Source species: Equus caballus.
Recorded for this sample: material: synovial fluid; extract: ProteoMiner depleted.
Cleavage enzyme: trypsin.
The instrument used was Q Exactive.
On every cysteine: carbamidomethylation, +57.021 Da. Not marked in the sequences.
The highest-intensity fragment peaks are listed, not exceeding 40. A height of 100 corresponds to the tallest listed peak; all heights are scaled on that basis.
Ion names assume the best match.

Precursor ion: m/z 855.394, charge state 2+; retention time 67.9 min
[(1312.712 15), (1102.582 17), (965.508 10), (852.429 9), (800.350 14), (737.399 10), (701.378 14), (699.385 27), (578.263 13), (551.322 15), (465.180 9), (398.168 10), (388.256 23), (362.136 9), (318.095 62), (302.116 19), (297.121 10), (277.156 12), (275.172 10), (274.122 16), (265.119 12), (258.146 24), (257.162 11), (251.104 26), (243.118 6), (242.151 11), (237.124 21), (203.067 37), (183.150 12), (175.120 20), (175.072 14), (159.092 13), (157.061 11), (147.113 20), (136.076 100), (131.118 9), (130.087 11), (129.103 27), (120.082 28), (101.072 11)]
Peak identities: Imm-Q at 101.072, y1-H2O at 129.103, y1-NH3 at 130.087, Imm-Y at 136.076, y1 at 147.113, Imm-W at 159.092, a2 at 175.072, b2 at 203.067, internal YT-CO at 237.124, internal LQ at 242.151, y2-H2O at 257.162, y2-NH3 at 258.146, internal YT at 265.119, y2 at 275.172, internal YL at 277.156, internal DW at 302.116, b3 at 318.095, y3 at 388.256, internal DWY at 465.180, y4 at 551.322, internal YLDW at 578.263, y5 at 737.399, y6 at 852.429, y7 at 965.508
ID: SDDYTYLDWYLQK [0.99]
Modifications: none
Formula: C80H108N16O26
Taxon: Equus caballus